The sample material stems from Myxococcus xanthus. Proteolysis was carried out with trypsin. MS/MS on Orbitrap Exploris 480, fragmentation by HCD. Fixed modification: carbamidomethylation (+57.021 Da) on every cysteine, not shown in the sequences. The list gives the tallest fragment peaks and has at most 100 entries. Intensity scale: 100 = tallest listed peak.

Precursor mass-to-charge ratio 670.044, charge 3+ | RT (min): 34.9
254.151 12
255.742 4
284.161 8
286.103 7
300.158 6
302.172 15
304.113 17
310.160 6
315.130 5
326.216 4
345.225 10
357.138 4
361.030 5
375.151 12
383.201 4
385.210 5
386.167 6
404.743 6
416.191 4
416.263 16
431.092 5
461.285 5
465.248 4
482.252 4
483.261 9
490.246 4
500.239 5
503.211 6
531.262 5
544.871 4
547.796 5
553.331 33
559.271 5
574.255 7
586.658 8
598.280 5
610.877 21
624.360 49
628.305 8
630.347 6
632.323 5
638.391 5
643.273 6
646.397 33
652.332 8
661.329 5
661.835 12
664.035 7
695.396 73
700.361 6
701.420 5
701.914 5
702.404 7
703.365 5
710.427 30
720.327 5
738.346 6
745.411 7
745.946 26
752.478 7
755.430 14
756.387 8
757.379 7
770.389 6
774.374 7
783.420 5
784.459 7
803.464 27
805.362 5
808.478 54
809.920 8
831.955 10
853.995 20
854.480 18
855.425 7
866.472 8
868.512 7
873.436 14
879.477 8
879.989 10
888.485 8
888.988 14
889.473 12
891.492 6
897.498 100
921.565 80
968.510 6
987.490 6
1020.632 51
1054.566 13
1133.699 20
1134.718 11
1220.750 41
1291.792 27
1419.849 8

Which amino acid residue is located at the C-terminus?
Arginine [R].

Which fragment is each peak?
345.225 is y3 +AVR | 416.263 is y4 +A | 624.360 is y6 +AH | 695.396 is y7 +A | 808.478 is y8 +L | 404.743 is y8^2 | 921.565 is y9 +L | 461.285 is y9^2 | 1020.632 is y10 +V | 1220.750 is y12 +SL | 610.877 is y12^2 | 1291.792 is y13 +A | 646.397 is y13^2 | 1419.849 is y14 +Q | 710.427 is y14^2 | 745.946 is y15^2 +A | 803.464 is y16^2 +D | 897.498 is y18^2 +ST | 302.172 is b3 +TLS | 701.420 is y14-H2O^2 | 701.914 is y14-NH3^2 | 888.485 is y18-H2O^2 | 888.988 is y18-NH3^2 | 284.161 is b3-H2O | 385.210 is b4-H2O | 500.239 is b5-H2O | 286.103 is internal STD-H2O | 304.113 is internal STD | 315.130 is internal DAQ | 375.151 is internal STDA | 386.167 is internal DAQA

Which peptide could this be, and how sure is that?
TLSTDAQASLVLLAAHAAVR (very strong, 99%)